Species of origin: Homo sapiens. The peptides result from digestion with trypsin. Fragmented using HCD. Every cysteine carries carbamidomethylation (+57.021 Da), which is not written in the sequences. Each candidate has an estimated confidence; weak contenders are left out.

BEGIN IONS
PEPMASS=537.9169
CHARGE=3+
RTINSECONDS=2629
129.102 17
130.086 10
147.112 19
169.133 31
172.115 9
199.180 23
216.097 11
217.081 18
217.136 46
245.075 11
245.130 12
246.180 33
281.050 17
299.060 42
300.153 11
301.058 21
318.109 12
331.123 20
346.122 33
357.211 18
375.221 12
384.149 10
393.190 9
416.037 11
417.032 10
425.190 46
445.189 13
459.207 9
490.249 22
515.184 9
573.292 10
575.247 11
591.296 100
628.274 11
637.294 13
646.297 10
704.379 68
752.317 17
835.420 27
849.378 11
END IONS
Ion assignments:
y1: 147.11
y2: 246.18
y3: 375.22
y4: 490.25
y5: 591.30
y6: 704.38
y7: 835.42
b2: 245.13
b5: 575.25
y1-18: 129.10
y1-17: 130.09
y3-18: 357.21
b6-18: 628.27
a2: 217.14
internal SQ: 216.10
internal TD: 217.08
internal DE: 245.08
internal DAM: 318.11
internal SQD: 331.12
internal TDE: 346.12
internal TDEV: 445.19
internal ITDE: 459.21
Peptide: IMSQDAMMITDEVK
Certainty: very strong, 99%
Not ruled out: nothing close
Mods: none
Calculated monoisotopic mass: 1610.7354 Da
Error: -4.0 ppm
Share of listed intensity explained: 63%
Backbone bonds with an ion: 9 of 13
Organism: Homo sapiens
Residues the ladder does not order: I1-M2, S3-D5, A6-M7